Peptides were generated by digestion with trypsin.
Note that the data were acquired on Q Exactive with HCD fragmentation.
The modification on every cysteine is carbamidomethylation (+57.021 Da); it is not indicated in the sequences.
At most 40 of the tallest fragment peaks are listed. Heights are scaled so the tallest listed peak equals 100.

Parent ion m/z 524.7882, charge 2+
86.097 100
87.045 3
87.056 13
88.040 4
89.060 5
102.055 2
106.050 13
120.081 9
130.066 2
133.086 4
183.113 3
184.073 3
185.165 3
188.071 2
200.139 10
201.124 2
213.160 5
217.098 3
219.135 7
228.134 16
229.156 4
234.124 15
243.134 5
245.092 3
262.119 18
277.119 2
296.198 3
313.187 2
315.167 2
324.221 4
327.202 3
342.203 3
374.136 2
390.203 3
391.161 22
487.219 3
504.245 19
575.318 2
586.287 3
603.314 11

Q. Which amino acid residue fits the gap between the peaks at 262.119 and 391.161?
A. The spacing comes out at 129.042. That corresponds to glutamate (E), residue mass 129.043.

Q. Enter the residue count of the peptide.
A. Number of residues: 9.

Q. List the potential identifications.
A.
- NFELVINLS [99%]

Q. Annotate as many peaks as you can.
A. 86.097 imm. L/I | 391.161 b3 | 504.245 b4 | 262.119 b2 | 228.134 internal IN | 234.124 a2 | 87.056 a1 | 106.050 y1 | 603.314 b5 | 200.139 internal IN-28 | 120.081 imm. F | 219.135 y2 | 243.134 internal EL | 213.160 internal LV | 88.040 y1-18 | 487.219 b4-17 | 390.203 internal FEL | 342.203 internal ELV | 185.165 internal LV-28 | 327.202 internal VIN | 586.287 b5-17 | 245.092 b2-17 | 277.119 internal FE | 201.124 y2-18 | 102.055 imm. E | 315.167 y3-18 | 374.136 b3-17 | 575.318 a5

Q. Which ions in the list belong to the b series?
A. b2, b3, b4 and b5.

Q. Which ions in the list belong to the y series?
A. y1 and y2.

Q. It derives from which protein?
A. Multifunctional protein CAD (CAD, P27708), residues 1388 to 1396.

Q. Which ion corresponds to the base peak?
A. Assignment for m/z 86.097: imm. L/I, i.e. the immonium ion of leucine or isoleucine.